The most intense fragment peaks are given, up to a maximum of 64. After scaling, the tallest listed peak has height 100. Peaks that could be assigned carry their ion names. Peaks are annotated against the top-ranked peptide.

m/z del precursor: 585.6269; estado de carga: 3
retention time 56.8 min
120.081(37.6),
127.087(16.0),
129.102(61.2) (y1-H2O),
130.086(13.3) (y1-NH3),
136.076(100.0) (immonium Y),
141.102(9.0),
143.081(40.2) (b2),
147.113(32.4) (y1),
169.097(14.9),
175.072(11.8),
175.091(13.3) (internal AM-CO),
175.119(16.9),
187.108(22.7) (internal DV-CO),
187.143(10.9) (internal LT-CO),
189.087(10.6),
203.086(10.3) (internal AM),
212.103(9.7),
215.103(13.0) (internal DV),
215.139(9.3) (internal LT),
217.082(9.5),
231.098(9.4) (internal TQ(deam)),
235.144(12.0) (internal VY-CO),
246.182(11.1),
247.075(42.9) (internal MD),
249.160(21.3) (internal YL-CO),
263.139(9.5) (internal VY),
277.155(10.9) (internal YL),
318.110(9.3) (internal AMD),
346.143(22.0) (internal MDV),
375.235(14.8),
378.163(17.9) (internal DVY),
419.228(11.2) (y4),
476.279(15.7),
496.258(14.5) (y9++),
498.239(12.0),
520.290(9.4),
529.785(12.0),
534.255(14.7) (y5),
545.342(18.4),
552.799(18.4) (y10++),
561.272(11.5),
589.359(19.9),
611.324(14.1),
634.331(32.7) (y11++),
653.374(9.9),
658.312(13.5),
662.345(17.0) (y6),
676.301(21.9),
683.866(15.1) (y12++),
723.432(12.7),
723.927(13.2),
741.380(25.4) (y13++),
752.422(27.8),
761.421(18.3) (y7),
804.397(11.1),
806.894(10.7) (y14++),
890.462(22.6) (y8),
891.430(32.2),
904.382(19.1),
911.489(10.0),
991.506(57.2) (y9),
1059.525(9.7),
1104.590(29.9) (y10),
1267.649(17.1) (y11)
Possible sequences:
1. AAMDVYLTQ(deam)VKDSANK, probability 0.99
Theoretical neutral mass: 1753.8557 Da
Precursor error: +1.8 ppm
Explained intensity: 63%
Source protein: Apolipoprotein A-I (LOC127362115, A0A8P4GDQ8)
Location: 34-49
Organism: Dicentrarchus labrax

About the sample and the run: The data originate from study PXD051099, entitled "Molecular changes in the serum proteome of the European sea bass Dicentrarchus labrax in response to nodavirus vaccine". Taxonomy: Dicentrarchus labrax. Digestion of the proteins employed trypsin. Tandem mass spectra were obtained on Orbitrap Exploris 480.